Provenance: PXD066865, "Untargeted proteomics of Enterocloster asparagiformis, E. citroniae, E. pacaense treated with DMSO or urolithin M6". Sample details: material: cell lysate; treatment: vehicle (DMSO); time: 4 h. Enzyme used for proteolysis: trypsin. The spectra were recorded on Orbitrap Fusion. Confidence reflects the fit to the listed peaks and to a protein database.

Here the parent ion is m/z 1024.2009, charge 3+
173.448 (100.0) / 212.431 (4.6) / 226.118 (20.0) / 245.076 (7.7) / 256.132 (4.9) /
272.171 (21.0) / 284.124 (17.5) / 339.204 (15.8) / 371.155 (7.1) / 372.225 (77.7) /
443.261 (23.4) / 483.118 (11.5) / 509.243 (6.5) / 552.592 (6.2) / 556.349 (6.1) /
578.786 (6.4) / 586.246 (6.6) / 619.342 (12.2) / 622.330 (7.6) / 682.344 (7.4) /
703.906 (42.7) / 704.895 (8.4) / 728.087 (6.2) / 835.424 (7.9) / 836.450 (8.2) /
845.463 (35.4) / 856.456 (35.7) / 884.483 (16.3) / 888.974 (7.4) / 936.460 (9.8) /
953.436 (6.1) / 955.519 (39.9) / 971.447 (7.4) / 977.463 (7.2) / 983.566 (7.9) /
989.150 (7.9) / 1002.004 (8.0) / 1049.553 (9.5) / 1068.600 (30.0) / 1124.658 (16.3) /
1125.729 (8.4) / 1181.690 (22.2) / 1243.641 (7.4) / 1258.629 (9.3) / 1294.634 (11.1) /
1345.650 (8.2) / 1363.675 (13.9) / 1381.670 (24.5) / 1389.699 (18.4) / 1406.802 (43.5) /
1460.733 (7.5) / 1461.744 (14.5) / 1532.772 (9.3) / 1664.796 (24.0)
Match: KVEYVSETLGSTSPGEPQLIVDNALAPGAK
Confidence: good, 90%
Molecular formula: C135H220N34O47 | Theoretical neutral mass: 3069.5870 Da | Error: -2.0 ppm | Explained intensity: 64% | Backbone bonds with an ion: 14 of 29 | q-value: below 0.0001 | Observed mass: 3069.581 Da | Order taken from the database: K1-V5, S6-E7, G10-T12, P14-E16, P17-Q18, D22-A24, P27-K30
Peak annotations: int(PQ) = 226.12, int(PGE) = 284.12, b3-H2O = 339.20, int(SPGE) = 371.16, y4 = 372.23, y5 = 443.26, y6 = 556.35, b5 = 619.34, b13-H2O++ = 682.34, y14++ = 703.91, b7 = 835.42, y17-H2O++ = 836.45, y17++ = 845.46, y9 = 856.46, y18++ = 888.97, b8 = 936.46, y10 = 955.52, b19++ = 1002.00, b9 = 1049.55, y11 = 1068.60, y12 = 1181.69, b12 = 1294.63, b13-H2O = 1363.68, b13 = 1381.67, b27-H2O++ = 1389.70, y14 = 1406.80, b14-H2O = 1460.73, b16 = 1664.80